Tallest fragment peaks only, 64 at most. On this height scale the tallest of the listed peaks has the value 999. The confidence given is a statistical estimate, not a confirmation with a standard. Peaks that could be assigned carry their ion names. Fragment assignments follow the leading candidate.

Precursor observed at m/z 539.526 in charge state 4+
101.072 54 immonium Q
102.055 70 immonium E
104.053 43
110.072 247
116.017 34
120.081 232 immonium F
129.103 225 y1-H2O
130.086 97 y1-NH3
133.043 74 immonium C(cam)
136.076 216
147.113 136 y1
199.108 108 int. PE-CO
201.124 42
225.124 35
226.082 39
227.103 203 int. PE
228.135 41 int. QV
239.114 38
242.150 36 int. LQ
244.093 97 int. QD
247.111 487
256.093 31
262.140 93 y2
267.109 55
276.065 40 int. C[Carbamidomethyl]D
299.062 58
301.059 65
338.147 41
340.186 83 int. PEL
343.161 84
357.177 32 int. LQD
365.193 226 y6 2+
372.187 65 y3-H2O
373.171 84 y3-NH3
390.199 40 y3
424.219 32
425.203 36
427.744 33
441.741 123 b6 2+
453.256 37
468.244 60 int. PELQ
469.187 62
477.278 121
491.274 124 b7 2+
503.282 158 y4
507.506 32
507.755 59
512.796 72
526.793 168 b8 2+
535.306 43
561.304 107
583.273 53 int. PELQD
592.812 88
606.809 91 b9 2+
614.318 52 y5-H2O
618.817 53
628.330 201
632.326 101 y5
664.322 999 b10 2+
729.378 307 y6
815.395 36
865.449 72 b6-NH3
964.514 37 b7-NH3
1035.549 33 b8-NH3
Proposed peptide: FRRFFQVAC[Carbamidomethyl]DVPELQDK
Confidence in the match: 0.99
Mods: carbamidomethylation on C9 | Monoisotopic mass: 2154.0680 Da | Share of listed intensity explained: 64% | Backbone bonds with an ion: 11 of 16 | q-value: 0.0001 | Protein match: Ras GTPase-activating-like protein IQGAP1 (Iqgap1, Q9JKF1) | Position in protein: 1262-1278 | Taxon: Mus musculus | Precursor neutral mass: 2154.075 Da | Order not fixed by the main ion series: F1-Q6

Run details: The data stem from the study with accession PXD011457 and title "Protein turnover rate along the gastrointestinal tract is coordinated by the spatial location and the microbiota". The sample was taken from Mus musculus. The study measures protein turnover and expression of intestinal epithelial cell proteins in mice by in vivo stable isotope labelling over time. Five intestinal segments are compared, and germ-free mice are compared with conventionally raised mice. Recorded for this sample: fraction: SAX fraction pH 3. Peptides were generated by digestion with trypsin. Fragmented using HCD.